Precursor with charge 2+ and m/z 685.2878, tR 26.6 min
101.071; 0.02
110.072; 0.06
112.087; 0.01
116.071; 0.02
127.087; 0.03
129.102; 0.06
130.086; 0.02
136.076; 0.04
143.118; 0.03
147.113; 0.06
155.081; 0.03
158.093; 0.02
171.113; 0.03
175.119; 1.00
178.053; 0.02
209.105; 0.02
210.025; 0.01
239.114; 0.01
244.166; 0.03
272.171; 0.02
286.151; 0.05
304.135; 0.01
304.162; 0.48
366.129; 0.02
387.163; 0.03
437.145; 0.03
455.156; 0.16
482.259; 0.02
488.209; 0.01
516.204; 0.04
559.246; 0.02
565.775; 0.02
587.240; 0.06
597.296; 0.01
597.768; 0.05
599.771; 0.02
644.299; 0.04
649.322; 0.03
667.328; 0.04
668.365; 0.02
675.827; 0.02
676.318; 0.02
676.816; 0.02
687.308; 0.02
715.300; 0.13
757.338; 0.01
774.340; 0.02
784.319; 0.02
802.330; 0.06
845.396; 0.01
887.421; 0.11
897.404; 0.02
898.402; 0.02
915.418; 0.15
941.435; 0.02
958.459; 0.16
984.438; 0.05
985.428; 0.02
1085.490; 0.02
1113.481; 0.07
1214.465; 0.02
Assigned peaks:
175.119	y1 +R
304.162	y2 +E
455.156	y3 +C[Trioxidation]
387.163	b3 +DDR
516.204	b4 +E
587.240	b5 +A
715.300	b6 +Q
802.330	b7 +S
915.418	b8 +I
158.093	y1-NH3
286.151	y2-H2O
437.145	y3-H2O
784.319	b7-H2O
897.404	b8-H2O
488.209	a4
559.246	a5
687.308	a6
774.340	a7
887.421	a8
101.071	Q immonium
112.087	R-NH3 immonium
Call: DDREAQSIC[Trioxidation]ER
Estimated confidence: highly likely, 90%
Elemental formula: C50H84N18O25S
Calculated mass: 1368.5576 Da
Precursor mass error: +2.5 ppm
Explained intensity: 67%
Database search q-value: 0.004
Order not shown by the fragments: D1-R3

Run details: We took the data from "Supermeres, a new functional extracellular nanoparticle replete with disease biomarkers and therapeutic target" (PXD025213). This one is from Homo sapiens. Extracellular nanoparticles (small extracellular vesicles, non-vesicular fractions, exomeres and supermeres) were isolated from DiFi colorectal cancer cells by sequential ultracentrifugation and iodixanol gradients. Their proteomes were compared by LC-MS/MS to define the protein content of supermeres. Enzyme: trypsin. Instrument = Q Exactive Plus; fragmentation = HCD.